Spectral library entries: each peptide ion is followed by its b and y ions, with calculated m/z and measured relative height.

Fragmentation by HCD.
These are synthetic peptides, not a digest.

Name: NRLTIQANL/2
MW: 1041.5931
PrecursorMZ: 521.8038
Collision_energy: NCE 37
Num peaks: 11
132.102 284 y1
246.145 271 y2
271.151 284 b2
317.182 25 y3
363.716 25 b6++
384.235 148 b3
485.283 999 b4
598.367 950 b5
726.426 530 b6
797.463 173 b7
911.506 25 b8

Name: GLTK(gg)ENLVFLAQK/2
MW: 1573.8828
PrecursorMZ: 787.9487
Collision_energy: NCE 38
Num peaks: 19
147.113 529 y1
171.113 320 b2
272.160 90 b3
275.171 440 y2
346.208 999 y3
459.293 579 y4
485.272 40 b8++
514.298 60 b4
606.361 949 y5
643.341 120 b5
705.429 340 y6
757.384 40 b6
818.513 170 y7
870.468 80 b7
932.556 340 y8
969.536 50 b8
1061.599 400 y9
1116.605 40 b9
1303.737 60 y10

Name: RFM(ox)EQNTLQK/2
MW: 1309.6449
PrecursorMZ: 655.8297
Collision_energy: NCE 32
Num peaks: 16
147.113 659 y1
275.171 539 y2
304.177 60 b2
388.255 200 y3
411.682 80 b6++
451.212 110 b3
462.206 829 b7++
489.303 80 y4
518.748 40 b8++
580.255 180 b4
603.346 50 y5
708.313 230 b5
822.356 350 b6
923.404 709 b7
1036.488 999 b8
1164.547 410 b9

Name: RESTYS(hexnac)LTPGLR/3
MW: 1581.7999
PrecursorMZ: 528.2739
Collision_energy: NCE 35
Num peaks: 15
175.119 509 y1
221.642 200 y4++
272.166 20 y5++
286.151 70 b2
288.203 40 y2
345.224 120 y3
373.183 10 b3
442.277 999 y4
474.231 60 b4
543.325 290 y5
637.294 100 b5
649.335 10 y10++
656.409 110 y6
927.405 80 b6
1040.490 40 b7

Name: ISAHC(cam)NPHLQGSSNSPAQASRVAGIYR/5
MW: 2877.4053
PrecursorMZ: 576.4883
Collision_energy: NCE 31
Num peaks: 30
175.119 50 y1
338.182 10 y2
409.219 30 b4
430.242 300 y12+++
459.206 40 b8++
459.253 20 y13+++
461.267 80 y8++
496.785 280 y9++
508.288 40 y4
515.748 40 b9++
530.907 50 b15+++
560.815 689 y10++
569.250 20 b5
579.325 50 y5
579.777 100 b10++
596.333 589 y11++
608.288 80 b11++
644.860 999 y12++
651.804 90 b12++
653.303 10 b19+++
678.393 20 y6
683.293 40 b6
688.376 90 y13++
695.320 80 b13++
745.397 20 y14++
752.341 270 b14++
795.858 150 b15++
917.405 40 b8
1030.489 30 b9
1158.547 10 b10

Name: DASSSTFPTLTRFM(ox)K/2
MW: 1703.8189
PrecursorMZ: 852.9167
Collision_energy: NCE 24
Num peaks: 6
696.284 83 b7
716.369 83 y12++
759.885 83 y13++
795.403 166 y14++
1009.550 999 y8
1156.618 250 y9

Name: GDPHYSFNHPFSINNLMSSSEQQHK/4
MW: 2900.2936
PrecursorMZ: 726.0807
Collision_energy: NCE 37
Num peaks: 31
147.113 130 y1
173.056 40 b2
284.172 490 y2
378.685 60 y6++
407.167 210 b4
412.230 120 y3
422.201 70 y7++
465.717 130 y8++
528.220 90 b9++
531.238 30 y9++
540.289 150 y4
570.231 170 b5
576.747 40 b10++
616.297 30 y16+++
669.331 140 y5
693.797 290 b12++
750.339 110 b13++
756.363 430 y6
758.365 50 y13++
804.331 30 b7
807.360 350 b14++
843.396 380 y7
864.382 290 b15++
873.384 30 b23+++
918.374 90 b8
920.924 40 b16++
930.428 999 y8
1055.433 170 b9
1061.468 450 y9
1174.552 40 y10
1288.595 20 y11

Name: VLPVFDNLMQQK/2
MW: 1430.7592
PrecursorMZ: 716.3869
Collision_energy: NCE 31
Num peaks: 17
147.113 140 y1
213.160 140 b2
275.171 70 y2
310.213 40 b3
403.230 70 y3
409.281 10 b4
512.250 20 y8++
534.270 130 y4
561.784 20 y9++
610.311 999 y10++
647.354 60 y5
666.853 60 y11++
761.397 130 y6
876.424 170 y7
1023.493 629 y8
1122.561 140 y9
1219.614 320 y10